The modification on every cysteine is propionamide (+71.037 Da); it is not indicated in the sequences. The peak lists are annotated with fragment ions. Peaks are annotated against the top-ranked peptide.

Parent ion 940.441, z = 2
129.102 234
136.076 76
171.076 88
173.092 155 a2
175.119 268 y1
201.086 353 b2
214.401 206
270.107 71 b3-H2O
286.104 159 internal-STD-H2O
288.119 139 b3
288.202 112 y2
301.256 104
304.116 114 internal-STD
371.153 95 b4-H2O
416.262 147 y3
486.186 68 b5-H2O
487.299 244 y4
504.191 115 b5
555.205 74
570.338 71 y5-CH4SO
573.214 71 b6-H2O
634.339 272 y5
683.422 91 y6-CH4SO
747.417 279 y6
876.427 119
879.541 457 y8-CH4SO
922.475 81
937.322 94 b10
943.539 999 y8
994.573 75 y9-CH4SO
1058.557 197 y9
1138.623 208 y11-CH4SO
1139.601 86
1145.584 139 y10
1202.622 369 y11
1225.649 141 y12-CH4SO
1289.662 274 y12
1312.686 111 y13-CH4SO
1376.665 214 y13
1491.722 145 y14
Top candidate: AESTDSSGSDPVLM[Oxidation]AQLR
Certainty: 99%
PTMs: oxidation on M14
Molecular formula: C75H126N22O32S
Calculated monoisotopic mass: 1878.8629 Da
Cleavages seen: 15 of 17
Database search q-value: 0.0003
Observed mass: 1878.867 Da
Order not shown by the fragments: A1-E2, P11-V12

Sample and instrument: Viral lysates: SDS lysis, SDS-PAGE and in-gel trypsin digestion, 60 min gradient. Cells: SDS lysis, bead beating and sonication, S-Trap in-solution trypsin digestion, 120 min gradient. Nano-LC-MS/MS on Q Exactive Plus or HF, positive mode, data-dependent HCD. Digestion enzyme: trypsin. Precursor fragmentation: HCD.